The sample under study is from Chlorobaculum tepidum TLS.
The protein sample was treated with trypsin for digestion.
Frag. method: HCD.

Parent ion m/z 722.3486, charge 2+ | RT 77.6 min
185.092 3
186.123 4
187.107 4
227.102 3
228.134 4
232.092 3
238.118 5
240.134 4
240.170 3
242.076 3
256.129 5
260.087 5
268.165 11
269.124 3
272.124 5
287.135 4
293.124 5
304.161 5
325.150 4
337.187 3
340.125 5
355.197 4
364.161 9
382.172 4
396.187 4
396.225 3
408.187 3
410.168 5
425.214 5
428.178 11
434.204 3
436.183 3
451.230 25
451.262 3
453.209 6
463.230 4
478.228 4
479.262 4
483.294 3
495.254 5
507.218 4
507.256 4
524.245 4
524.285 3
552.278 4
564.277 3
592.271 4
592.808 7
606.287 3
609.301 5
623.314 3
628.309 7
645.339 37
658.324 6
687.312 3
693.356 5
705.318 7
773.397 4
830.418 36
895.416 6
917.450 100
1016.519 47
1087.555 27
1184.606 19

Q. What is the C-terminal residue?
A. The residue is arginine (R).

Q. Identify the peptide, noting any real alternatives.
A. DGSPAVSGQPMLER
Conf.: 99%

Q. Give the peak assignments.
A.
internal-SP: 185.092
internal-VS: 187.107
a3: 232.092
internal-SPA-H2O: 238.118
b3-H2O: 242.076
internal-SPA: 256.129
b3: 260.087
internal-PAV: 268.165
y2-NH3: 287.135
y2: 304.161
internal-SPAV: 355.197
b5-H2O: 410.168
b5: 428.178
y11 2+: 592.808
y5-NH3: 628.309
y5: 645.339
y6: 773.397
y7: 830.418
y8: 917.450
y9: 1016.519
y10: 1087.555
y11: 1184.606

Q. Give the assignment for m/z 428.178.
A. The identity of the m/z 428.178 peak is b5: the first 5 residues (DGSPA), charge 1+.

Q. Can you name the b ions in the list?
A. b3 and b5.